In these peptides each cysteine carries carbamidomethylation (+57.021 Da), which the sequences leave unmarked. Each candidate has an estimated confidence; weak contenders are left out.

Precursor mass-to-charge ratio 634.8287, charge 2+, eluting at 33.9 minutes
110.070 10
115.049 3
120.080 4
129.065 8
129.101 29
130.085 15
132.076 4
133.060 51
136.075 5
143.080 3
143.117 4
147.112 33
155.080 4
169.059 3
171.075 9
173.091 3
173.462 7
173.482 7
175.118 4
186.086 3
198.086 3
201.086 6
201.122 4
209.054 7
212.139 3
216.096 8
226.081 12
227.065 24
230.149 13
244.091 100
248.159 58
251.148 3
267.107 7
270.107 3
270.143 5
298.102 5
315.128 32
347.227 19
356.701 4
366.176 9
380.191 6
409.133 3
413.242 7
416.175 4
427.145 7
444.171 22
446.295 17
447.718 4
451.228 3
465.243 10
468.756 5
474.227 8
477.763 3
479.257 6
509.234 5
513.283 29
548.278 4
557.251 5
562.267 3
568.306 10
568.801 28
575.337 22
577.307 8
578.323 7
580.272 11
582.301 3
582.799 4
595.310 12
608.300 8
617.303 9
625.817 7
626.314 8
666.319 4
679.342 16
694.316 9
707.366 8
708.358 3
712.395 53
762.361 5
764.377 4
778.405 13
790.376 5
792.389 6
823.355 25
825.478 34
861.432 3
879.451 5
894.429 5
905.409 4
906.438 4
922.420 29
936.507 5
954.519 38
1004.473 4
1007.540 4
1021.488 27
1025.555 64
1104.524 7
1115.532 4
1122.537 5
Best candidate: DQAELHEVVTK (prob. 99%)
Calculated mass: 1267.6408 Da
Bond coverage: 10 of 10
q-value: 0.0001
Source protein: Carboxypeptidase A1 (ROHU_007429, A0A498NX28)
Protein positions: 291-301
Organism: Labeo rohita
Measured neutral mass: 1267.643 Da
Order taken from the database: none
Identified fragments: 110.070 [imm H] | 129.101 [y1-H2O] | 130.085 [y1-NH3] | 147.112 [y1] | 173.091 [int. AE-CO] | 201.086 [int. AE] | 201.122 [int. VT] | 216.096 [a2] | 226.081 [b2-H2O] | 227.065 [b2-NH3] | 230.149 [y2-H2O] | 244.091 [b2] | 248.159 [y2] | 251.148 [int. LH] | 267.107 [int. HE] | 298.102 [b3-NH3] | 315.128 [b3] | 347.227 [y3] | 356.701 [y6²⁺] | 366.176 [int. HEV] | 380.191 [int. ELH] | 413.242 [y7²⁺] | 416.175 [a4] | 427.145 [b4-NH3] | 444.171 [b4] | 446.295 [y4] | 451.228 [int. AELH] | 465.243 [int. HEVV] | 468.756 [y8-H2O²⁺] | 477.763 [y8²⁺] | 479.257 [int. LHEV] | 509.234 [int. ELHE] | 513.283 [y9²⁺] | 557.251 [b5] | 568.306 [y10-H2O²⁺] | 568.801 [y10-NH3²⁺] | 575.337 [y5] | 577.307 [y10²⁺] | 625.817 [parent-H2O²⁺] | 626.314 [parent-NH3²⁺] | 666.319 [a6] | 694.316 [b6] | 712.395 [y6] | 823.355 [b7] | 825.478 [y7] | 894.429 [a8] | 922.420 [b8] | 936.507 [y8-H2O] | 954.519 [y8] | 1007.540 [y9-H2O] | 1021.488 [b9] | 1025.555 [y9] | 1104.524 [b10-H2O] | 1122.537 [b10]

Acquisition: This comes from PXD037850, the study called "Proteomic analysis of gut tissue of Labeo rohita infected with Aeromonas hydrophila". The specimen is from Labeo rohita. Experimental condition: material: intestine tissue; treatment: vehicle (PBS injection); time: 48 hours post infection. The peptides come from proteins digested with trypsin. MS2 spectra: HCD, acquired on Orbitrap Fusion.